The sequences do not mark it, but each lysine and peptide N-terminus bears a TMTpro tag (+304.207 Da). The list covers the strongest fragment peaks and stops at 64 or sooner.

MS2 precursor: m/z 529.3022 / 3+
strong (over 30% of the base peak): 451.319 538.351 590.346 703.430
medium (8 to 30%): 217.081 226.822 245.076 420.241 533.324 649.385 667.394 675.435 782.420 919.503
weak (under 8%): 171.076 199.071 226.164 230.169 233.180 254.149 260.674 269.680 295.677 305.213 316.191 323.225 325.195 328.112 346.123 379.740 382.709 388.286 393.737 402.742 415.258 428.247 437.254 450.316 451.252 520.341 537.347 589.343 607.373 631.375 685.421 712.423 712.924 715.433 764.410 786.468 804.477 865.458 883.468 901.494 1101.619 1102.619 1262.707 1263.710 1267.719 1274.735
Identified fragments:
199.071 internal TD-H2O
217.081 internal TD
226.164 y1++
245.076 internal DE
260.674 y2-H2O++
269.680 y2++
305.213 tag ion
325.195 y3-H2O++
328.112 internal TDE-H2O
346.123 internal TDE
382.709 y4-H2O++
420.241 b1+
451.319 y1+
520.341 y2-H2O+
533.324 b2+
538.351 y2+
590.346 b3+
649.385 y3-H2O+
667.394 y3+
675.435 a4+
685.421 b4-H2O+
703.430 b4+
764.410 y4-H2O+
782.420 y4+
786.468 b5-H2O+
804.477 b5+
865.458 y5-H2O+
883.468 y5+
901.494 b6-H2O+
919.503 b6+
Sequence: DLGLTDESK
Match confidence: almost certain
Modifications: only the fixed ones
Calculated monoisotopic mass: 1584.8856 Da
Precursor mass error: -0.5 ppm
Intensity explained: 82%
Bond coverage: 8 of 8
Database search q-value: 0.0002
Measured neutral mass: 1584.885 Da

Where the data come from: The digesting enzyme was trypsin. Spectra were acquired on Orbitrap Fusion Lumos.